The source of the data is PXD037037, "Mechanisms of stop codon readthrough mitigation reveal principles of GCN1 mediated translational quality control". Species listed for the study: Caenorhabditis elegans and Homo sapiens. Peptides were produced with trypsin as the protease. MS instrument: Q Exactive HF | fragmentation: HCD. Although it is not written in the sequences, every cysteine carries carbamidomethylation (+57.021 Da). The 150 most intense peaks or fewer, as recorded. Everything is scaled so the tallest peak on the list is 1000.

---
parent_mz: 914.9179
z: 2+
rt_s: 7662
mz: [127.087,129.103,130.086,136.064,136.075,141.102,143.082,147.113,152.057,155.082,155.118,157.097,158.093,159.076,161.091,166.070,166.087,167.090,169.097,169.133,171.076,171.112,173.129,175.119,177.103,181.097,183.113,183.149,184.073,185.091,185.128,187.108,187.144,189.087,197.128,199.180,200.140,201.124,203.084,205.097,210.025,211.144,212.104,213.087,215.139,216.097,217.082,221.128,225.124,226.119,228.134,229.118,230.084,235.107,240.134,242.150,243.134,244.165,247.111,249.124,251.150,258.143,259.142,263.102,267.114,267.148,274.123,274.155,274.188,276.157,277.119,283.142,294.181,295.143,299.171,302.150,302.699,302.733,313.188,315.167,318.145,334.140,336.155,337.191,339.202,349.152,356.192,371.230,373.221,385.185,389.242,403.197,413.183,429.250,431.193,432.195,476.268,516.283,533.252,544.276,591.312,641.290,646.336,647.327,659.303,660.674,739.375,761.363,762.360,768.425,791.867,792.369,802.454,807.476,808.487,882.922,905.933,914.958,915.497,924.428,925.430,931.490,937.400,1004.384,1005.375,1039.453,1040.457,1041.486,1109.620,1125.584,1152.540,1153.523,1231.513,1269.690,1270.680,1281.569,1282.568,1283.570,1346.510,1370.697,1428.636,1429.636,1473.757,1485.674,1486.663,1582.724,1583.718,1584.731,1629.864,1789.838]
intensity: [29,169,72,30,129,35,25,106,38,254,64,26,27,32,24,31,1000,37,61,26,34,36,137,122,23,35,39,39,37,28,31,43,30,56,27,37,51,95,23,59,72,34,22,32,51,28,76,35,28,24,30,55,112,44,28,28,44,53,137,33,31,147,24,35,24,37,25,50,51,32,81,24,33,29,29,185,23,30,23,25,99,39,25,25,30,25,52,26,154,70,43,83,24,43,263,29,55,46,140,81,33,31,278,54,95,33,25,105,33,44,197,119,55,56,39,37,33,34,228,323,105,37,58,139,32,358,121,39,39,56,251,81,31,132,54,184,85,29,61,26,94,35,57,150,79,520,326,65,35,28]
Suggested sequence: VM[Oxidation]PGFEIDYDICPTR
Confidence in the match: 99%
Next best: none close
PTMs: oxidation on M2
Elemental formula: C80H121N19O26S2
Monoisotopic mass: 1827.8172 Da
Share of listed intensity explained: 39%
Bonds covered: 11 of 14
Source protein: L-threonine 3-dehydrogenase, mitochondrial (CELE_F08F3.4, Q22945)
Protein positions: 291-305
Ion assignments: [(175.119, "y1"), (373.221, "y3"), (533.252, "y4"), (646.336, "y5"), (761.363, "y6"), (924.428, "y7"), (1039.453, "y8"), (1152.540, "y9"), (641.290, "y10(2+)"), (1485.674, "y12"), (1582.724, "y13"), (791.867, "y13(2+)"), (247.111, "b2"), (158.093, "y1-NH3"), (259.142, "y2-NH3"), (356.192, "y3-NH3"), (183.113, "b2-CH4SO"), (337.191, "b4-CH4SO"), (882.922, "parent-CH4SO(2+)"), (302.150, "int PGF"), (334.140, "int GFE"), (431.193, "int PGFE"), (544.276, "int PGFEI"), (659.303, "int PGFEID"), (136.075, "imm Y"), (432.195, "int PGFE isotope"), (762.360, "y6 isotope"), (792.369, "y13(2+) isotope"), (925.430, "y7 isotope"), (1040.457, "y8 isotope"), (1583.718, "y13 isotope"), (1584.731, "y13 2nd isotope")]
Apparently also in the isolation window: SIGVSNYEIVHLEELK [z=2] - y1 147.113, b2 201.124, b3 258.143, y3 389.242, y6 768.425, y9 1109.620, y12 1473.757